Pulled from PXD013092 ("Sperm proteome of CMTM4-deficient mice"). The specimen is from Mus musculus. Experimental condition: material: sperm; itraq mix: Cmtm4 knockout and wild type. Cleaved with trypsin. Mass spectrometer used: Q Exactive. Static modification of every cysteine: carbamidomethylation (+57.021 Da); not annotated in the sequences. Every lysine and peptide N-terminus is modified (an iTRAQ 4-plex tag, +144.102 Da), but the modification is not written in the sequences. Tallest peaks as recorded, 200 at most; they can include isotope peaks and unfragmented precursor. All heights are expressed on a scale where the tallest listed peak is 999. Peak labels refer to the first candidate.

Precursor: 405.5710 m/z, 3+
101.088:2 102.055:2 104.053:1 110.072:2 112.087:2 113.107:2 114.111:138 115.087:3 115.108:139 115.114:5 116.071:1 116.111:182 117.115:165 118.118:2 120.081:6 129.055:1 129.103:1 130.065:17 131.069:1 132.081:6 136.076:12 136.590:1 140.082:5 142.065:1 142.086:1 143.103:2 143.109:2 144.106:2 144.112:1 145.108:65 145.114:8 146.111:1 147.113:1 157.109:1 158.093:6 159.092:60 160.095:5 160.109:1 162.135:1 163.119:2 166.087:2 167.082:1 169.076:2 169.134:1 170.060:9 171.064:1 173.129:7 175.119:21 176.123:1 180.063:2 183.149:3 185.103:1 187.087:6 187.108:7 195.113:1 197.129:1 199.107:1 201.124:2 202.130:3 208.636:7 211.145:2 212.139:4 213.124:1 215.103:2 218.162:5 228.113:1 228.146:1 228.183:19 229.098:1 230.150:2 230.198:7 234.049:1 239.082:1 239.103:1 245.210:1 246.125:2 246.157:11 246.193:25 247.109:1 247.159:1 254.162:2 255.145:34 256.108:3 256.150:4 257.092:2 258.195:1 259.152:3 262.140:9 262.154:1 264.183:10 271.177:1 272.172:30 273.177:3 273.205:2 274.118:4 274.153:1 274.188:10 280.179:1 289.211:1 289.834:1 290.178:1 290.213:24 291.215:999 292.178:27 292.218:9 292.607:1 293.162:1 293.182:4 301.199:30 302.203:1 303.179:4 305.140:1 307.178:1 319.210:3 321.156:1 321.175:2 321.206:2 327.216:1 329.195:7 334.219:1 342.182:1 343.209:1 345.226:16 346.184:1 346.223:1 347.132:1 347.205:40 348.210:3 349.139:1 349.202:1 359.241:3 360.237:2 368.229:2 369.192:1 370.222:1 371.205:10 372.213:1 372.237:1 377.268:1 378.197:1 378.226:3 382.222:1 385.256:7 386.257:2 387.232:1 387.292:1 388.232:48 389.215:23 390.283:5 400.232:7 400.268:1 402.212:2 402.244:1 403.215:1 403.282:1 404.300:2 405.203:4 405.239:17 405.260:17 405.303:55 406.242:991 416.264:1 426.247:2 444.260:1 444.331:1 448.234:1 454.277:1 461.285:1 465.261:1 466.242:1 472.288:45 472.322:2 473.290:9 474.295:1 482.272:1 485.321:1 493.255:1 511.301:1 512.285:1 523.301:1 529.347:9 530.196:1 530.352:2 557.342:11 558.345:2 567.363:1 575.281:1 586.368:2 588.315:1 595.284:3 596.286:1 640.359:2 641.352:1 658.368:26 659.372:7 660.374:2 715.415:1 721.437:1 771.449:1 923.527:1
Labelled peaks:
- y(1), 175.119
- y(2), 272.172
- y(2)^2+, 136.590
- y(3), 385.256
- y(4), 472.288
- y(5), 658.368
- y(6), 771.449
- b(1), 246.157
- b(2), 347.205
- b(3), 444.260
- b(4), 557.342
- y(1)-H2O, 157.109
- y(1)-NH3, 158.093
- y(2)-H2O, 254.162
- y(2)-NH3, 255.145
- y(3)-NH3, 368.229
- y(4)-H2O, 454.277
- y(5)-H2O, 640.359
- y(5)-NH3^2+, 321.175
- b(2)-H2O, 329.195
- b(3)-H2O, 426.247
- a(1), 218.162
- a(2), 319.210
- a(3), 416.264
- a(4), 529.347
- immonium R-NH3, 112.087
- immonium W, 159.092
- whole tag, 145.108
- reporter ion, 114.111
- reporter ion, 115.108
- reporter ion, 115.114
- reporter ion, 116.111
- reporter ion, 117.115
- reporter ion isotope, 118.118
- whole tag isotope, 146.111
- immonium W isotope, 160.095
- y(1) isotope, 176.123
- b(1) isotope, 247.159
- y(2)-NH3 isotope, 256.150
- y(2) isotope, 273.177
- b(2) isotope, 348.210
- y(3) isotope, 386.257
- y(4) isotope, 473.290
- y(4) 2nd isotope, 474.295
- a(4) isotope, 530.352
- b(4) isotope, 558.345
- y(5) isotope, 659.372
- y(5) 2nd isotope, 660.374
Likeliest peptide: TTPIWSIPR
Probability: 99%
Modifications: only the fixed ones
Formula: C54[13C]3H91N14[15N]O14
Monoisotopic mass: 1213.6941 Da
Mass error: -2.4 ppm
Bonds covered: 8 of 8
Organism: Mus musculus
Measured neutral mass: 1213.691 Da